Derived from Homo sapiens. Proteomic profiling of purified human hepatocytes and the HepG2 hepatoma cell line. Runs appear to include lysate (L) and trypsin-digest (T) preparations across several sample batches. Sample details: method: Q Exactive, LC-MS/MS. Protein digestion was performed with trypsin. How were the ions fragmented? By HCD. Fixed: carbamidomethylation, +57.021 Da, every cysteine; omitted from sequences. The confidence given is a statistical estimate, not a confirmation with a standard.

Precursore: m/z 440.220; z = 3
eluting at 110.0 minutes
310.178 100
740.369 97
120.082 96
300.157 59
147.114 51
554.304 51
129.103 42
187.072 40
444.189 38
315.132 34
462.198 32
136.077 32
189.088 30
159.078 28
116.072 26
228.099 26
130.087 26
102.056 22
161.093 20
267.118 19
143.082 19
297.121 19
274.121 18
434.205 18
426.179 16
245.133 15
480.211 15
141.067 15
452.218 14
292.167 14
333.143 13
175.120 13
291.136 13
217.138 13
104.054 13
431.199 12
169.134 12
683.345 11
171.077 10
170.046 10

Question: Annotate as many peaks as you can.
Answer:
310.18  y2
740.37  y6
120.08  imm F
300.16  GEL internal
147.11  y1
554.30  y4
129.10  y1-H2O
187.07  GE internal
315.13  b4-H2O
462.20  b5-H2O
136.08  imm Y
189.09  b2
159.08  TG internal
228.10  b3-H2O
130.09  y1-NH3
102.06  imm E
161.09  a2
245.13  LM internal
480.21  b5
141.07  TG-H2O internal
452.22  a5
292.17  y2-H2O
333.14  b4
217.14  LM-CO internal
104.05  imm M
431.20  GELM internal
683.35  y5
171.08  b2-H2O

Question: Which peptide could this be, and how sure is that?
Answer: {"STGSFVGELMYK": "very strong, 99%"}

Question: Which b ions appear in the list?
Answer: b2, b4 and b5.

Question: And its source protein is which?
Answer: Electrogenic aspartate/glutamate antiporter SLC25A13, mitochondrial (SLC25A13, Q9UJS0), residues 361 to 372.

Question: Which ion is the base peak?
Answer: mz=310.178; ion=y2; description=the last 2 residues (YK), charge 1+

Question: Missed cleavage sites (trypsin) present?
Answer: Zero.